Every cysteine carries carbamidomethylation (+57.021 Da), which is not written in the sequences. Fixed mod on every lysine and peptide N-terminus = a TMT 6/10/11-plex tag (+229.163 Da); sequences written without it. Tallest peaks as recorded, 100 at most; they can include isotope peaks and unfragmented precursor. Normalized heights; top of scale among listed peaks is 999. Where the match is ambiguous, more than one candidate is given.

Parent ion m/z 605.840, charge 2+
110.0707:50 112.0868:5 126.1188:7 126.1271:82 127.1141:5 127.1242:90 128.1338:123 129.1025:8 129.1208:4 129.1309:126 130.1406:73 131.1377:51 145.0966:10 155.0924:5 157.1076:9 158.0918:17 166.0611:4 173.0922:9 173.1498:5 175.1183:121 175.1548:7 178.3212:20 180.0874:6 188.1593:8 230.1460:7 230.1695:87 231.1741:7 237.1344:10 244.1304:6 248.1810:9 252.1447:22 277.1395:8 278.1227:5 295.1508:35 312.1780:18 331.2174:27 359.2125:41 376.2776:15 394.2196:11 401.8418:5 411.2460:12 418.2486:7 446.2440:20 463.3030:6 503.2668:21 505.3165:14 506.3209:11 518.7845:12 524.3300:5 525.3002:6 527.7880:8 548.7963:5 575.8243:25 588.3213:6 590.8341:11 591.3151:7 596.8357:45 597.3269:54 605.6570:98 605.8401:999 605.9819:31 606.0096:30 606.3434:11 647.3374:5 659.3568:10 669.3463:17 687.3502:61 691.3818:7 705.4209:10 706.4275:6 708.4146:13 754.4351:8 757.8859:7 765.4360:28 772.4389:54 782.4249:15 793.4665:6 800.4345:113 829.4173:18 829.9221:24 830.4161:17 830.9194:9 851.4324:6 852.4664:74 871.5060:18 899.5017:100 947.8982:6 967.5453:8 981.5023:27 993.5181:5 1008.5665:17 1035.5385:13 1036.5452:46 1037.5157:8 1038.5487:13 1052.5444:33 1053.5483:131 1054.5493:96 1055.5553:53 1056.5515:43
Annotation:
y1 +R 175.12
y2 +H 312.18
y3 +V 411.25
y4 +I 524.33
y6 +PS 708.41
y7 +G 765.44
y8 +S 852.47
b1 +E 359.21
b2 +S 446.24
b3 +G 503.27
b5 +PS 687.35
b6 +I 800.43
b7 +V 899.50
b8++ +H 518.78
y1-H2O 157.11
y1-NH3 158.09
y2-NH3 295.15
y3-NH3 394.22
y4-H2O 506.32
y6-NH3 691.38
b5-H2O 669.35
b6-H2O 782.42
a1 331.22
a2 418.25
a5 659.36
a6 772.44
a7 871.51
parent-H2O++ 596.84
parent-NH3++ 597.33
parent++ 605.84
int. VH 237.13
Imm-H 110.07
Imm-R-NH3 112.09
whole tag 230.17
tag reporter 126.12
tag reporter 126.13
tag reporter 127.12
tag reporter 128.13
tag reporter 129.13
tag reporter 130.14
tag reporter 131.14
whole tag 13C 231.17
parent++ 13C 606.34
Leading candidate: ESGPSIVHR [99%]
Modifications: only the fixed ones
Theoretical neutral mass: 1209.6669 Da
Intensity explained: 72%
Bonds covered: 7 of 8
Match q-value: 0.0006
Observed mass: 1209.665 Da
Termini: one end was not made by the enzyme
Order taken from the database: P4-S5

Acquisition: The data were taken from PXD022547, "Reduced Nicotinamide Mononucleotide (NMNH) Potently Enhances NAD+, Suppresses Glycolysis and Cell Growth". The sample material stems from Homo sapiens. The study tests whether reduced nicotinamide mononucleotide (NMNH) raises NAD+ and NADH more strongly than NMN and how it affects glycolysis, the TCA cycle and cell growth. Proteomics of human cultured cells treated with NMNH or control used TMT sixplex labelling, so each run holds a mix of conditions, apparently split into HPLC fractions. The sample: material: cultured cells. Proteins were subjected to digestion with trypsin. Instrument: Orbitrap Fusion Lumos (fragmentation by HCD).